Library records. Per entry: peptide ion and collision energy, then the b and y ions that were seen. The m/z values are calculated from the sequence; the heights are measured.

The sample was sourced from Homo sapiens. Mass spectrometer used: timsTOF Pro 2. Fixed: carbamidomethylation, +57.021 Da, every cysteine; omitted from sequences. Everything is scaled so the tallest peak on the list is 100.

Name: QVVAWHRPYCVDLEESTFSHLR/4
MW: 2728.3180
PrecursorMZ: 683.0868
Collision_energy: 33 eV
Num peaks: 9
424.225 82 y7 2+
425.262 39 y3
512.294 53 y4
659.362 100 y5
756.364 56 b12 2+
760.410 34 y6
976.485 81 y8
1004.981 42 y16 2+
1105.527 39 y9

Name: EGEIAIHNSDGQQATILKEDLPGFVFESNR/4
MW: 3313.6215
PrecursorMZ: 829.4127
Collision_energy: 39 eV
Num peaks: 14
376.190 43 y6 2+
376.194 14 y3
429.198 23 b4
505.237 48 y4
526.762 45 y9 2+
583.304 49 y10 2+
652.305 53 y5
825.928 16 y14 2+
932.994 11 y16 2+
968.512 23 y17 2+
1075.522 100 b20 2+
1132.064 51 b21 2+
1409.670 11 y12
1537.765 11 y13

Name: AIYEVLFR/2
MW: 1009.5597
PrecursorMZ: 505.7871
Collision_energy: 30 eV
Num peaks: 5
322.187 26 y2
435.271 47 y3
534.340 100 y4
663.382 84 y5
826.446 76 y6

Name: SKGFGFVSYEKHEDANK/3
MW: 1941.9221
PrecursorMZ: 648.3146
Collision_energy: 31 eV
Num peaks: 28
261.156 9 y2
332.193 19 y3
357.164 30 y6 2+
362.195 19 b7 2+
420.224 41 b4
421.212 100 y7 2+
447.220 50 y4
477.246 40 b5
576.262 47 y5
610.781 19 y10 2+
624.314 30 b6
660.315 54 y11 2+
713.321 36 y6
723.382 36 b7
733.849 17 y12 2+
762.360 27 y13 2+
806.376 18 b14 2+
810.414 34 b8
835.894 8 y14 2+
841.416 21 y7
841.894 63 b15 2+
864.405 40 y15 2+
898.916 17 b16 2+
970.459 40 y8
1102.520 34 b10
1220.554 12 y10
1230.615 58 b11
1319.623 53 y11

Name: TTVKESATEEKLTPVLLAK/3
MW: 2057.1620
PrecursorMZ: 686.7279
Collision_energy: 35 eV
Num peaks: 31
302.171 33 b3
331.234 51 y3
371.247 58 y7 2+
444.318 12 y4
491.837 64 y9 2+
538.759 12 b10 2+
556.358 100 y10 2+
559.309 55 b5
620.879 34 y11 2+
640.439 77 y6
646.341 50 b6
659.348 45 b12 2+
709.872 47 b13 2+
717.378 30 b7
741.487 77 y7
750.438 25 y14 2+
814.959 50 y15 2+
818.425 12 b8
854.571 25 y8
864.475 28 b16 2+
879.006 11 y16 2+
921.017 57 b17 2+
928.541 69 y17 2+
947.468 81 b9
956.536 14 b18 2+
982.666 41 y9
1076.511 59 b10
1111.708 36 y10
1204.606 25 b11
1240.751 28 y11
1418.737 41 b13

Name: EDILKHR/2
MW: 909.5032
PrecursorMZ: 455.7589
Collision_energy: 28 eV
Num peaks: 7
245.077 12 b2
312.178 16 y2
358.161 31 b3
440.273 100 y3
471.245 22 b4
553.357 38 y4
736.399 9 b6

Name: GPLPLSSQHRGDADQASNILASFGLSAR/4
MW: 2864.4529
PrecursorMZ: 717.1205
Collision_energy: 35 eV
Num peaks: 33
268.166 23 b3
325.685 47 y6 2+
333.188 14 y3
365.218 10 b4
446.272 10 y4
461.261 6 y9 2+
478.302 12 b5
503.294 100 y5
517.803 29 y10 2+
565.807 13 b11 2+
623.320 40 b12 2+
650.362 62 y6
652.366 5 b7
658.839 32 b13 2+
716.352 13 b14 2+
737.394 83 y7
780.382 18 b15 2+
780.425 51 b8
808.431 78 y8
815.900 28 b16 2+
859.416 28 b17 2+
916.438 84 b18 2+
917.484 12 b9
921.515 57 y9
972.980 32 b19 2+
1029.522 13 b20 2+
1043.525 33 y20 2+
1108.556 36 b22 2+
1148.642 5 y11
1235.674 5 y12
1245.633 6 b12
1316.671 14 b13
1431.698 27 b14

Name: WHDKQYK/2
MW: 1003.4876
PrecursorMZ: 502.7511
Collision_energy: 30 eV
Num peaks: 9
310.176 29 y2
324.146 60 b2
438.235 17 y3
439.172 100 b3
566.330 81 y4
567.267 69 b4
681.357 18 y5
695.326 49 b5
818.416 28 y6

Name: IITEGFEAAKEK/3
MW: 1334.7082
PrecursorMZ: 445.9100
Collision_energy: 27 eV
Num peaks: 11
273.666 64 y5 2+
404.250 35 y3
440.232 70 y8 2+
475.287 100 y4
546.325 12 y5
661.356 79 b6
675.367 47 y6
822.436 62 y7
879.457 83 y8
1008.500 12 y9
1109.547 34 y10